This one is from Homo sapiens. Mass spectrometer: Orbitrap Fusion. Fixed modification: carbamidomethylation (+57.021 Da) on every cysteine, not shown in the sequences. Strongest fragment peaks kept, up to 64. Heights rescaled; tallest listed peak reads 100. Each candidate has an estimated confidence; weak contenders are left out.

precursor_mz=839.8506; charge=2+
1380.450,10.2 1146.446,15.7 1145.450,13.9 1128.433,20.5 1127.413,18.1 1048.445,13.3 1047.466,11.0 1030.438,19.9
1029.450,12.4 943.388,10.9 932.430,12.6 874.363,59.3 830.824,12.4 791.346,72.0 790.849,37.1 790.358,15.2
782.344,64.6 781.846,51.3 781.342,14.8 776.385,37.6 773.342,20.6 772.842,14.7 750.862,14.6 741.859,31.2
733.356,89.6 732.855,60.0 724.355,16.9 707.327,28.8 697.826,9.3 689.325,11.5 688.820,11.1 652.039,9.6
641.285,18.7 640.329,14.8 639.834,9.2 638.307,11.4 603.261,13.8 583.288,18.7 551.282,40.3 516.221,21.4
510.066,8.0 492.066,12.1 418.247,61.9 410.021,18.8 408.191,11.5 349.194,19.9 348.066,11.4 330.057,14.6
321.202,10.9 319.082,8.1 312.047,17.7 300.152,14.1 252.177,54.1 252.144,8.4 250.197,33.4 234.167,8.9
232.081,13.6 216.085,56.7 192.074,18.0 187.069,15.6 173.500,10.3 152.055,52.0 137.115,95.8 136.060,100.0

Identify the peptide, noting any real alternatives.
GEIK[+8.0142]DSS[+79.9663]PSSSPS[+79.9663]PK[+8.0142] (95%)

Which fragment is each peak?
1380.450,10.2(?) 1146.446,15.7(b11-NH3) 1145.450,13.9(b11-H2O) 1128.433,20.5(y10) 1127.413,18.1(?) 1048.445,13.3(?) 1047.466,11.0(?) 1030.438,19.9(y10-H3PO4)
1029.450,12.4(?) 943.388,10.9(y9-H3PO4) 932.430,12.6(?) 874.363,59.3(y8) 830.824,12.4(parent-H2O^2) 791.346,72.0(?) 790.849,37.1(parent-H3PO4^2) 790.358,15.2(?)
782.344,64.6(?) 781.846,51.3(?) 781.342,14.8(?) 776.385,37.6(y8-H3PO4) 773.342,20.6(?) 772.842,14.7(?) 750.862,14.6(?) 741.859,31.2(?)
733.356,89.6(?) 732.855,60.0(?) 724.355,16.9(?) 707.327,28.8(b7-H3PO4) 697.826,9.3(y13-H3PO4^2) 689.325,11.5(?) 688.820,11.1(?) 652.039,9.6(?)
641.285,18.7(y12-H3PO4^2) 640.329,14.8(?) 639.834,9.2(?) 638.307,11.4(b6) 603.261,13.8(y5) 583.288,18.7(?) 551.282,40.3(b5) 516.221,21.4(y4)
510.066,8.0(?) 492.066,12.1(?) 418.247,61.9(b4-H2O) 410.021,18.8(?) 408.191,11.5(?) 349.194,19.9(?) 348.066,11.4(?) 330.057,14.6(?)
321.202,10.9(y3-H3PO4) 319.082,8.1(?) 312.047,17.7(?) 300.152,14.1(b3) 252.177,54.1(y2) 252.144,8.4(?) 250.197,33.4(?) 234.167,8.9(y2-H2O)
232.081,13.6(?) 216.085,56.7(?) 192.074,18.0(?) 187.069,15.6(b2) 173.500,10.3(?) 152.055,52.0(?) 137.115,95.8(y1-H2O) 136.060,100.0(?)